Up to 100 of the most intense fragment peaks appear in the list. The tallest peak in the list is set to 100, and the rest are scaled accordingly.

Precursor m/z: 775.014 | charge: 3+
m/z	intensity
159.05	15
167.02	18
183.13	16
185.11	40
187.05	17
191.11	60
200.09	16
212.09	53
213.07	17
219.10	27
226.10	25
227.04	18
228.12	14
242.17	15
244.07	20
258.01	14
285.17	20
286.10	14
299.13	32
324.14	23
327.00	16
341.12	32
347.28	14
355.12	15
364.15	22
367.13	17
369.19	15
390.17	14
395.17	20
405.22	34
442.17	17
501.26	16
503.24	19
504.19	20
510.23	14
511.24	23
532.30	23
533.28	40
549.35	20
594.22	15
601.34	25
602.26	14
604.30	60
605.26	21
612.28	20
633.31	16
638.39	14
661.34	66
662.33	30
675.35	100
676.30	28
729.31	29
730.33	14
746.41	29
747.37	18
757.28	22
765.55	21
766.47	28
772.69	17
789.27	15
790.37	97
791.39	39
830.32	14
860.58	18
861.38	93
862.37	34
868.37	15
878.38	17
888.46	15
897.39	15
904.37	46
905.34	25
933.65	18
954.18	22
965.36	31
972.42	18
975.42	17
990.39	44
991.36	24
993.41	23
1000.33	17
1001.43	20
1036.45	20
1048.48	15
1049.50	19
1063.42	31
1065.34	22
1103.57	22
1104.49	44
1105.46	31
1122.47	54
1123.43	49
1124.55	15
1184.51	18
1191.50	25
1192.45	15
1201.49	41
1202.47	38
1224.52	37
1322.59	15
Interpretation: AFPEHFTYEPNEADAAQGYR[Label:13C(6)15N(4)] (confidence 0.99)
Molecular formula: C98[13C]6H141N23[15N]4O34; Calculated monoisotopic mass: 2322.0217 Da; Matched intensity: 43%; Source protein: Glycogen [starch] synthase, muscle (GYS1, P13807); Position in protein: 616-635; Protein's organism: Homo sapiens
Fragment ions: y(1) = 185.11; y(3) = 405.22; y(4) = 533.28; y(5) = 604.30; y(6) = 675.35; y(7) = 790.37; y(8) = 861.38; y(9) = 990.39; y(10) = 1104.49; y(11) = 1201.49; b(2) = 219.10; b(6) = 729.31; b(7) = 830.32; b(8) = 993.41; b(9) = 1122.47; b(15)++ = 860.58; y(9)-H2O = 972.42; y(11)-NH3 = 1184.51; b(8)-H2O = 975.42; a(2) = 191.11; y(11)++ or b(10)-H2O++ = 601.34; y(5) iso1 = 605.26; y(6) iso1 = 676.30; b(6) iso1 = 730.33; y(7) iso1 = 791.39; y(8) iso1 = 862.37; y(9) iso1 = 991.36; y(10) iso1 = 1105.46; y(11) iso1 = 1202.47

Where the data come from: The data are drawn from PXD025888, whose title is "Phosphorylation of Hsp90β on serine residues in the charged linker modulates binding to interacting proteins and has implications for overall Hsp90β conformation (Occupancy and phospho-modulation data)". The sample was taken from Homo sapiens. Tandem mass spectra were obtained on Orbitrap Fusion. Fragment masses are of low resolution, good to about 0.5 m/z.